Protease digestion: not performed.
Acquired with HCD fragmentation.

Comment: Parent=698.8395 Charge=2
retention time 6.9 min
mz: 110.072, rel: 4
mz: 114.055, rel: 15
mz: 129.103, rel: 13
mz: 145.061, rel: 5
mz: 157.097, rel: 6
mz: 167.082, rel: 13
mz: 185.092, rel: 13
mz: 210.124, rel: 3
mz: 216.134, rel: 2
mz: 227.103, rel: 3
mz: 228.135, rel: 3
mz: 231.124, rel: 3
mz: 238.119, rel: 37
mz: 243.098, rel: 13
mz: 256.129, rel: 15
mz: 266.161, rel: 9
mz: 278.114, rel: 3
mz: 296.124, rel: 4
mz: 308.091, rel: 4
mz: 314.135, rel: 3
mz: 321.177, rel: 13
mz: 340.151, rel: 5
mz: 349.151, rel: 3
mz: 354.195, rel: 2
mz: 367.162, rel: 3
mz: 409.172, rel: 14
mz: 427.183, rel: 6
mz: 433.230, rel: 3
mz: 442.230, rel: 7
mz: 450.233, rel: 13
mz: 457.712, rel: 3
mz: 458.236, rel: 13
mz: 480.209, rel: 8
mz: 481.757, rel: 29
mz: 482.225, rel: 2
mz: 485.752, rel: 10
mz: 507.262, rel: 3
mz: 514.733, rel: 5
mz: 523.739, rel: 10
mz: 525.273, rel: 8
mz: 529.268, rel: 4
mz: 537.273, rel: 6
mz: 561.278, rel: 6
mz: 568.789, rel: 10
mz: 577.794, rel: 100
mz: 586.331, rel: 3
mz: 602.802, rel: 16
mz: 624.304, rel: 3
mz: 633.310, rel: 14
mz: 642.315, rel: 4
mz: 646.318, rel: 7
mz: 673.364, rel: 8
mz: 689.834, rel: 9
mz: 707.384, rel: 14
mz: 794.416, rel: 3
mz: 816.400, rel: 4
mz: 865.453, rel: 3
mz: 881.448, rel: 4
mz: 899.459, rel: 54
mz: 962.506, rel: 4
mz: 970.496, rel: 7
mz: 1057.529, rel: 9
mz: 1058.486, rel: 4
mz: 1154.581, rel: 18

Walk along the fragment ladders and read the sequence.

Precursor (2+) at m/z 698.8395: neutral mass 1395.664 Da.

y ladder, starting at 19.018 for water plus a proton, read from the C-terminus:
y? 321.177: +302.159 = unidentified residues
y? 458.236: +137.059 = H
y? 586.331: +128.095 = K
y? 673.364: +87.033 = S
y? 899.459: +226.095 = a gap consistent with E + P
y? 970.496: +71.037 = A
y? 1057.529: +87.033 = S
y? 1154.581: +97.052 = P
From the last y ion to the intact peptide (MH+): 242.09 = a gap consistent with N + Q

The b ions, taken from the N-terminus, build up from a proton (1.007):
b1 114.055: +113.048 = A with the terminal +42.01
b2 243.098: +129.043 = E
b3 340.151: +97.053 = P
b4 427.183: +87.032 = S

That gives [+42.0106]-AEPSA{226.095}SKH{302.159}; these steps do not settle the rest.

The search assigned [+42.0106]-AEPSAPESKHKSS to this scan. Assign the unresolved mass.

PE weighs 226.095, for the gap of 226.095.
KSS weighs 302.159, for the gap of 302.159.
The whole peptide comes to 1395.663 Da, against 1395.664 measured.

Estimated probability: 0.99
Ion assignments: [(321.18, "y3"), (458.24, "y4"), (586.33, "y5"), (673.36, "y6"), (899.46, "y8"), (450.23, "y8++"), (970.50, "y9"), (485.75, "y9++"), (1057.53, "y10"), (529.27, "y10++"), (1154.58, "y11"), (577.79, "y11++"), (642.32, "y12++"), (114.06, "b1"), (243.10, "b2"), (340.15, "b3"), (427.18, "b4"), (602.80, "b11++"), (646.32, "b12++"), (881.45, "y8-H2O"), (568.79, "y11-H2O++"), (633.31, "y12-H2O++"), (409.17, "b4-H2O"), (480.21, "b5-H2O"), (1058.49, "b10-H2O"), (689.83, "p-H2O++"), (157.10, "PS-CO internal"), (167.08, "PS-H2O internal"), (185.09, "PS internal"), (216.13, "SK internal"), (227.10, "EP internal"), (238.12, "PSA-H2O internal"), (256.13, "PSA internal"), (266.16, "KH internal"), (296.12, "EPS-H2O internal"), (314.14, "EPS internal"), (442.23, "PESK internal"), (482.23, "PSAPE internal"), (707.38, "PESKHK internal"), (110.07, "immonium H")]